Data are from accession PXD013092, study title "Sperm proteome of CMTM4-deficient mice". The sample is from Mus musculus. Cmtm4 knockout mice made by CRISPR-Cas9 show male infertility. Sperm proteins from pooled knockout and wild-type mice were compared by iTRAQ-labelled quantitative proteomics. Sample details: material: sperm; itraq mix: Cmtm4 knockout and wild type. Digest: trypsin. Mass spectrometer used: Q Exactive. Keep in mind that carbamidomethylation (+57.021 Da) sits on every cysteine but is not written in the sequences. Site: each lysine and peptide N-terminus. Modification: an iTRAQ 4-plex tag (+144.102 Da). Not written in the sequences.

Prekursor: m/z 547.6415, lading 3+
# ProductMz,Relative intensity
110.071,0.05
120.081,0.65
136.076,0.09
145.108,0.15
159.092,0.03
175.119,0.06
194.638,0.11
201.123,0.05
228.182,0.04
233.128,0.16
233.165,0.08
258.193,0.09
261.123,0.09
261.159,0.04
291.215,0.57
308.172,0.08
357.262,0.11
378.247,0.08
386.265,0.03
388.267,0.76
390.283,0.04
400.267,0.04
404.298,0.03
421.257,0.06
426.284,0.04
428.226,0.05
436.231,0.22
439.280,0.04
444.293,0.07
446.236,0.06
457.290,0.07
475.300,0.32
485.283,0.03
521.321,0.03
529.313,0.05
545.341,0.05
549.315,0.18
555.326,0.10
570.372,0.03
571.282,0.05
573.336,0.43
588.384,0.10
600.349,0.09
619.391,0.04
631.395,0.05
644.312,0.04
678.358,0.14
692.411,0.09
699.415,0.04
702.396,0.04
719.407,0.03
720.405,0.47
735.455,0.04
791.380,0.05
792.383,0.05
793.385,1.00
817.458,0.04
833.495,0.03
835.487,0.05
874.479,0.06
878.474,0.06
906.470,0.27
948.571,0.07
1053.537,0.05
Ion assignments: 291.215 [y1] | 388.267 [y2] | 194.638 [y2(2+)] | 475.300 [y3] | 588.384 [y4] | 735.455 [y5] | 308.172 [b1] | 436.231 [b2] | 549.315 [b3] | 678.358 [b4] | 793.385 [b5] | 906.470 [b6] | 1053.537 [b7] | 457.290 [y3-H2O] | 570.372 [y4-H2O] | 521.321 [a3] | 878.474 [a6] | 201.123 [int LS] | 233.165 [int IF-CO] | 261.159 [int IF] | 120.081 [immonium F] | 136.076 [immonium Y] | 145.108 [whole tag]
Suggested sequence: YQIEDIFLSPK
Match confidence: almost certain
PTMs: only the fixed ones
Chemical formula: C72[13C]6H121N15[15N]2O21
Theoretical neutral mass: 1639.9065 Da
Error: -2.3 ppm
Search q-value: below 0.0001
Source protein: Testisin (Prss21, Q9JHJ7)
Protein positions: 129-139
Protein's organism: Mus musculus
Precursor neutral mass: 1639.903 Da
Residues the ladder does not order: none